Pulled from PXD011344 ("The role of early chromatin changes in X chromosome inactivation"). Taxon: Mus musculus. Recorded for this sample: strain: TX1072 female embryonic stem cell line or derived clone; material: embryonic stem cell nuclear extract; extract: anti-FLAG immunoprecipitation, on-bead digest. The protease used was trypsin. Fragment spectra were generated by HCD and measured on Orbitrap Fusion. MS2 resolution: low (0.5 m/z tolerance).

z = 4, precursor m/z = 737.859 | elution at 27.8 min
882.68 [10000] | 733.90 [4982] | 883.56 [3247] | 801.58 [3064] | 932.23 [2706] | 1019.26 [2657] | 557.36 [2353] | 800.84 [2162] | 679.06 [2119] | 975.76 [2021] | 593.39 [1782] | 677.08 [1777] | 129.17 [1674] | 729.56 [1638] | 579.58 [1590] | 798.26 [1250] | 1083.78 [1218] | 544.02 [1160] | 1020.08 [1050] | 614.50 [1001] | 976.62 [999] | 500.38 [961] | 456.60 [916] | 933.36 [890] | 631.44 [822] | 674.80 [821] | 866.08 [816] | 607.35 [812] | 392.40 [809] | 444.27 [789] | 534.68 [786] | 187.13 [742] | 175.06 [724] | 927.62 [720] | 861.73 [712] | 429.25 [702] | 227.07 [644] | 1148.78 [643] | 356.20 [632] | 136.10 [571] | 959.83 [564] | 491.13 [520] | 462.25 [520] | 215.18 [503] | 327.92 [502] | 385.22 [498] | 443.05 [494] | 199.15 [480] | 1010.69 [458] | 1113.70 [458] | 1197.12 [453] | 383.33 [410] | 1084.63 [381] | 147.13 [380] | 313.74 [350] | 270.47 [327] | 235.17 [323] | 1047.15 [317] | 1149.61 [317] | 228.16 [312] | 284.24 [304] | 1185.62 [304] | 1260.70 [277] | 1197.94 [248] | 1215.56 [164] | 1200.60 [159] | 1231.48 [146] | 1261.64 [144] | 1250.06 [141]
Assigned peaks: 175.06 -> y1+, 385.22 -> y3+, 927.62 -> y8+, 1113.70 -> y10+, 614.50 -> y11++, 679.06 -> y12++, 800.84 -> y14++, 882.68 -> y15++, 932.23 -> y16++, 975.76 -> y17++, 1019.26 -> y18++, 1083.78 -> y19++, 798.26 -> y21+++, 1260.70 -> y22++, 429.25 -> b4+, 215.18 -> b4++, 557.36 -> b5+, 327.92 -> b6++, 392.40 -> b7++, 456.60 -> b8++, 500.38 -> b9++, 544.02 -> b10++, 1185.62 -> b11+, 593.39 -> b11++, 861.73 -> b15++, 1047.15 -> b19++, 129.17 -> a1+, 674.80 -> b12++ or b18+++, 136.10 -> Imm-Y
Top candidate: RASNKPEESSVYEDENSVASMPRPLR
Confidence in the match: confident, 99%
Runners-up: none
Mods: none
Cleavages seen: 16 of 25
Taxon: Mus musculus
Observed mass: 2947.407 Da
Order taken from the database: R1-N4, E13-D14, S17-V18, S20-R23, P24-L25